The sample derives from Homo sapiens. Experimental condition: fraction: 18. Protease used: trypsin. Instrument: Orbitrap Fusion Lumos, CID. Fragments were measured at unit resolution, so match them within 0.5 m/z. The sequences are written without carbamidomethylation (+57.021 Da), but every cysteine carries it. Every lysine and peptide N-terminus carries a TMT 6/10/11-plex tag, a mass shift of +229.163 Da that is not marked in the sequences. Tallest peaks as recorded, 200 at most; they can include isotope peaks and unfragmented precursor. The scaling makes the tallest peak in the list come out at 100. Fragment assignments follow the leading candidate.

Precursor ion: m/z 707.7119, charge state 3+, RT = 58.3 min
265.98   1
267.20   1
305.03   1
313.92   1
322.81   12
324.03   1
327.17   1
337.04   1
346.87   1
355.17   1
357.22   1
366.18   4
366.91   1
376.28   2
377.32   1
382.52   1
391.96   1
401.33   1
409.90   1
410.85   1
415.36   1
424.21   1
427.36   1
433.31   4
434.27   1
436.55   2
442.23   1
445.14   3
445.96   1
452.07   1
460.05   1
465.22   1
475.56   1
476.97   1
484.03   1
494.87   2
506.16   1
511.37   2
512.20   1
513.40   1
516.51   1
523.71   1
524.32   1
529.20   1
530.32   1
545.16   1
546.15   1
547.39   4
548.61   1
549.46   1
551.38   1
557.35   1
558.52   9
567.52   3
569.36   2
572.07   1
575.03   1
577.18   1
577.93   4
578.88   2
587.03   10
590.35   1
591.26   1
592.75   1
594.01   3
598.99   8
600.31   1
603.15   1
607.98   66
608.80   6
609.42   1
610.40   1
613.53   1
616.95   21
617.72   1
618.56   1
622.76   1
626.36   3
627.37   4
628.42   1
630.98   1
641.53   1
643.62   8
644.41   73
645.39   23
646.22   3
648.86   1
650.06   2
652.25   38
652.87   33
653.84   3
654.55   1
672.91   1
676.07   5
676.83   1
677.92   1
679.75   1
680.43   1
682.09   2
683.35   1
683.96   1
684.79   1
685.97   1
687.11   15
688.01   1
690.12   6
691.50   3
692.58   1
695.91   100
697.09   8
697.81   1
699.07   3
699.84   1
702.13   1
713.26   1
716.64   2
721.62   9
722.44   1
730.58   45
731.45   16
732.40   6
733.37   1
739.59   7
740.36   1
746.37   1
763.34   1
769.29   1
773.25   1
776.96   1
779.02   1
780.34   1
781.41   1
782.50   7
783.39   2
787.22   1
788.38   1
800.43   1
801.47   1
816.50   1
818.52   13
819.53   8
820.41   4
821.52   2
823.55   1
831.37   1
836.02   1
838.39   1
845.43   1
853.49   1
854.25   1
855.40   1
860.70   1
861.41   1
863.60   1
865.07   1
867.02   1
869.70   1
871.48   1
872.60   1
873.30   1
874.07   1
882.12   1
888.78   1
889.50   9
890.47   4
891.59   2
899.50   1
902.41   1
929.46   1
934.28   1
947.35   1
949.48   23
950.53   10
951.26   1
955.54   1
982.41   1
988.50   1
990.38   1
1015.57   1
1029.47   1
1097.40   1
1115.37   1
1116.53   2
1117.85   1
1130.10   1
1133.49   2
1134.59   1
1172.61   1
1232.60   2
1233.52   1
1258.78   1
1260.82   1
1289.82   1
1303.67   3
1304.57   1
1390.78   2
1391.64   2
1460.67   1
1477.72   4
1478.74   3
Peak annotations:
- y4++, 322.81
- y5++, 366.18
- y2, 433.31
- y2 M+1, 434.27
- y8++, 494.87
- b3-NH3, 511.37
- b3-NH3 M+1, 512.20
- y3, 547.39
- b8-H2O++, 558.52
- b8++, 567.52
- y10-H2O++, 577.93
- y10++, 587.03
- b9-H2O++, 607.98
- b9++, 616.95
- y4-H2O, 626.36
- y4-NH3, 627.37
- y4-NH3 M+1, 628.42
- y4, 644.41
- y4 M+1, 645.39
- b10++, 652.25
- b11-H2O++, 687.11
- b4, 691.50
- b4 M+1, 692.58
- b11++, 695.91
- b12-H2O++, 730.58
- y5, 731.45
- y5 M+1, 732.40
- b12++, 739.59
- y6, 818.52
- y6 M+1, 819.53
- y7, 889.50
- y7 M+1, 890.47
- b6, 949.48
- b6 M+1, 950.53
- b8-NH3, 1116.53
- b8, 1133.49
- b8 M+1, 1134.59
- b9, 1232.60
- b9 M+1, 1233.52
- b10, 1303.67
- b10 M+1, 1304.57
- b12, 1477.72
- b12 M+1, 1478.74
ID: VQAYEEPSVASSPNGK [99%]
Mods: only the fixed ones
Chemical formula: C87[13C]8H151N21[15N]2O31
Precursor error: -0.8 ppm
Intensity explained: 72%
Protein: Ribonucleases P/MRP protein subunit POP1 (POP1, Q99575)
Species: Homo sapiens